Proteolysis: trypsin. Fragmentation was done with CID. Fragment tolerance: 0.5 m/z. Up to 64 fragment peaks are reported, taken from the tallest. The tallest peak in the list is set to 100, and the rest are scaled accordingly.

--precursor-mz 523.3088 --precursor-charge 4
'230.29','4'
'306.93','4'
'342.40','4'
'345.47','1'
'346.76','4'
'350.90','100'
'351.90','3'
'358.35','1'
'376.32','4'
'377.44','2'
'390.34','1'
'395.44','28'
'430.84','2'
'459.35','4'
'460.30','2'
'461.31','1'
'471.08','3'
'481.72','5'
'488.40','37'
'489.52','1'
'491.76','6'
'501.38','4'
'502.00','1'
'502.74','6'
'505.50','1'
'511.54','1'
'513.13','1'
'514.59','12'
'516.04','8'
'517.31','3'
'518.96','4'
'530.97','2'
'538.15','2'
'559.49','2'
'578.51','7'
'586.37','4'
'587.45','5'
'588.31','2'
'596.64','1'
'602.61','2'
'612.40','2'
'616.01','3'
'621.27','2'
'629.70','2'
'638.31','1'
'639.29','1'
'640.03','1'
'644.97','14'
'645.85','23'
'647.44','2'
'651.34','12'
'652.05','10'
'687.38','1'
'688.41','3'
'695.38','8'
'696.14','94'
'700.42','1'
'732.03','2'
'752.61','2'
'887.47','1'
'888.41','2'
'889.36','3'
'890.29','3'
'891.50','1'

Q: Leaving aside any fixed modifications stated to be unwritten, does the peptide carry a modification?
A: Yes, as follows: a TMT 6/10/11-plex tag on the N-terminus, a TMT 6/10/11-plex tag on K1 and a TMT 6/10/11-plex tag on K14.

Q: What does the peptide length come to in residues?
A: Length: 14 residues.

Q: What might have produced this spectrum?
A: [+229.1629]-K[+229.1629]SDAGISSADAPRK[+229.1629], probability 99%

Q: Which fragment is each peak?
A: {"y4^2": 350.90, "y1": 376.32, "b3^2": 395.44, "b4^2": 430.84, "b5^2": 459.35, "y10^2": 616.01, "y11^2": 651.34, "b10^2": 696.14}

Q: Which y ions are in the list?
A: y1, y4, y10 and y11.

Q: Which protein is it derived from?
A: Leucine-rich repeat and immunoglobulin-like domain-containing nogo receptor-interacting protein 1 (Lingo1, Q9D1T0), residues 595 to 608.